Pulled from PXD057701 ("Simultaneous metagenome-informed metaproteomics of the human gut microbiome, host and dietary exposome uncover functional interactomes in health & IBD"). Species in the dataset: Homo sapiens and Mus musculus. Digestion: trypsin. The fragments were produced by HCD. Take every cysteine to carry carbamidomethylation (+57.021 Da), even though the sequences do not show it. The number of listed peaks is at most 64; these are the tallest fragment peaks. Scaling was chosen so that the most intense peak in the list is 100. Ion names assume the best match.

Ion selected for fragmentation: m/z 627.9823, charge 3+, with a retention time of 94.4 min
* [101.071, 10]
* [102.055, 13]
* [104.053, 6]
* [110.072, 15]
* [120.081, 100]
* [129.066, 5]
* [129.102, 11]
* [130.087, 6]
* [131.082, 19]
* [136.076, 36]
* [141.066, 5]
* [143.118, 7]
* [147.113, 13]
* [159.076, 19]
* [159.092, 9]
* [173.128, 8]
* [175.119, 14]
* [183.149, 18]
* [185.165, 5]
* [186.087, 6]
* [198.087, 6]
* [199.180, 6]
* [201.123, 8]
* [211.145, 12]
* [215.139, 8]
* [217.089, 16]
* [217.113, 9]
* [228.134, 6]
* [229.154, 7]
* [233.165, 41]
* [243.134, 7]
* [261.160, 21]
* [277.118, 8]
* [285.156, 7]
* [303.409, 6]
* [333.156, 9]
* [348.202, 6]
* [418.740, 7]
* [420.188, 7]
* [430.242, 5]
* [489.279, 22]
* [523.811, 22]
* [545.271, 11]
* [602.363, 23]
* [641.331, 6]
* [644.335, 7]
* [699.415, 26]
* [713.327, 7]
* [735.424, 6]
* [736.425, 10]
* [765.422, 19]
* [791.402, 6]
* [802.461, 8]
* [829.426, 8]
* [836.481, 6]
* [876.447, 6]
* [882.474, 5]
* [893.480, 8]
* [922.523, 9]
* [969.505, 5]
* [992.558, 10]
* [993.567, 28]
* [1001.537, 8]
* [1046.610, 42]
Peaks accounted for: 175.119 (y1), 489.279 (y4), 602.363 (y5), 765.422 (y6), 893.480 (y7), 713.327 (b6), 876.447 (y7-17), 101.071 (a1), 102.055 (Imm-E), 104.053 (Imm-M), 120.081 (Imm-F), 136.076 (Imm-Y)
Match: QNLEPMFEQYISNLR [highly likely, 90%]
Elemental formula: C83H128N22O26S | Calculated monoisotopic mass: 1880.9091 Da | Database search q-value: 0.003 | Stretches of unproven order: Q1-M6, F7-E8, S12-L14